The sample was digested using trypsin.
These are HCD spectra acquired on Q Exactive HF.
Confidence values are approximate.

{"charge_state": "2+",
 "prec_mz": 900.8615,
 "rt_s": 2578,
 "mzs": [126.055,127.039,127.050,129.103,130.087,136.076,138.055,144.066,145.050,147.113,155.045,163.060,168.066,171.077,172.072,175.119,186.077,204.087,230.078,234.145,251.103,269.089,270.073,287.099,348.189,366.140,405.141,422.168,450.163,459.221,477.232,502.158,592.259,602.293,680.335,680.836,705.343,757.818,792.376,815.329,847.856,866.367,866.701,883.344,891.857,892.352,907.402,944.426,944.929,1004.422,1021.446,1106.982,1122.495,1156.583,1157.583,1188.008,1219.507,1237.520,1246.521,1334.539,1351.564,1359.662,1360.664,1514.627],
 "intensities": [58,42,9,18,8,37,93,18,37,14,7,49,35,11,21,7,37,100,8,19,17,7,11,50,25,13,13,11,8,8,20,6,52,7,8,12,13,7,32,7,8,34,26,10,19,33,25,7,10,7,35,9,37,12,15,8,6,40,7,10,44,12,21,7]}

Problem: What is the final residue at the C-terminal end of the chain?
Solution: It is lysine (K).

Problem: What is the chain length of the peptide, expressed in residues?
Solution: A total of 16 residues.

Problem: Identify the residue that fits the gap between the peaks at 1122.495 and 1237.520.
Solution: The distance between the peaks is 115.025, which fits the residue mass of aspartate (D), 115.027.

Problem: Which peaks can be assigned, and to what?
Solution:
  592.26 y5
  287.10 b3
  1351.56 y12
  1237.52 y11
  1122.50 y10
  136.08 imm. Y
  1021.45 y9
  892.35 precursor-NH3 2+
  792.38 y7
  348.19 y3
  907.40 y8
  172.07 b2
  477.23 y4
  891.86 precursor-H2O 2+
  234.15 y2
  129.10 y1-H2O
  147.11 y1
  705.34 y6
  270.07 b3-NH3
  422.17 a4
  1334.54 y12-NH3
  230.08 int(ND)
  459.22 y4-H2O
  450.16 b4
  130.09 y1-NH3
  1514.63 y13
  155.05 b2-NH3
  269.09 b3-H2O
  815.33 y14 2+
  757.82 y13 2+
  1004.42 y9-NH3
  1219.51 y11-H2O

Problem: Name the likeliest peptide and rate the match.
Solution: GNDYNDTNDSIDENSK
ID confidence: 0.99

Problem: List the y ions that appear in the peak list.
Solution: y1, y2, y3, y4, y5, y6, y7, y8, y9, y10, y11, y12, y13 and y14.

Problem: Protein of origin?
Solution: RRM domain-containing protein (A0A8R2QZI4), residues 2 to 17.

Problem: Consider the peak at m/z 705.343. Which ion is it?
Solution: Ion: y6. m/z: 705.343. Corresponds to the last 6 residues (IDENSK), charge 1+.